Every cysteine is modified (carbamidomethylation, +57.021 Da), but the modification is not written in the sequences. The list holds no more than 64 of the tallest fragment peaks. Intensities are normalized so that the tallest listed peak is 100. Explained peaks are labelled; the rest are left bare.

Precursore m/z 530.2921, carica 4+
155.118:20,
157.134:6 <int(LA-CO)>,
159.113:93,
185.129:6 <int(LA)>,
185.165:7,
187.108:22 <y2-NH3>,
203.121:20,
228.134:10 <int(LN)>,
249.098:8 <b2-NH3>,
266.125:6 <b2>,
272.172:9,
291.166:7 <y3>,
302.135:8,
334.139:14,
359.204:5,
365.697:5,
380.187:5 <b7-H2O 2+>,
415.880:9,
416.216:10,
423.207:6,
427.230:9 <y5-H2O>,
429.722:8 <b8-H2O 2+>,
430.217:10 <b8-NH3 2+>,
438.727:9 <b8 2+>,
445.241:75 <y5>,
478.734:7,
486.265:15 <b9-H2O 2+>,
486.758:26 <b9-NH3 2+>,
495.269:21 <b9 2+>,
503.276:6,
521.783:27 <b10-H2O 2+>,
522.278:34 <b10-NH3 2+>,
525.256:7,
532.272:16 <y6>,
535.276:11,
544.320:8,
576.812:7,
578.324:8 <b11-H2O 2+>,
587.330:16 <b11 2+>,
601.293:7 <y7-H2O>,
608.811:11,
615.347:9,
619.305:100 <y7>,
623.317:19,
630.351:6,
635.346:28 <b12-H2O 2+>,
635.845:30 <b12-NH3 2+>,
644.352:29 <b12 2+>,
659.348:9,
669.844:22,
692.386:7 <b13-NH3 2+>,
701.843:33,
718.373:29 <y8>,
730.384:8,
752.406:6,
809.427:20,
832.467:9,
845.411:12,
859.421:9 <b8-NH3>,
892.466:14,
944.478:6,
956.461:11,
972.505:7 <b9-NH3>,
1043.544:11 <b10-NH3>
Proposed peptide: QHFVAHGVLALNLVSSPGSGK
How sure: 99%
Modified residues: none; Chemical formula: C95H152N28O27; Calculated monoisotopic mass: 2117.1382 Da; Precursor mass error: +0.5 ppm; Explained intensity: 58%; Bonds covered: 10 of 20; Organism: Cupriavidus necator; Neutral mass: 2117.139 Da; Order not shown by the fragments: Q1-H2, F3-V8, A10-L11, P17-G18, S19-K21
Probable co-eluting peptide: SVDAFLM[Oxidation]GHTELPR/3 at m/z 530.27, with y2 272.17, b3 302.14, y5 615.35, y6 752.41, y7 809.43, y8 956.46

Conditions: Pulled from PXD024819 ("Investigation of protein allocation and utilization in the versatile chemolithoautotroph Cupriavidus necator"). The sample under study is from Cupriavidus necator H16. Experimental condition: strain: H16 (DSM 428); genome: GCA_000009285.2; material: whole cells; setting: chemostat steady state; medium: minimal medium, ammonium limitation (fructose carbon source); dilution rate: 0.25 per hour. Cleaved with trypsin. Acquired on Q Exactive HF with HCD.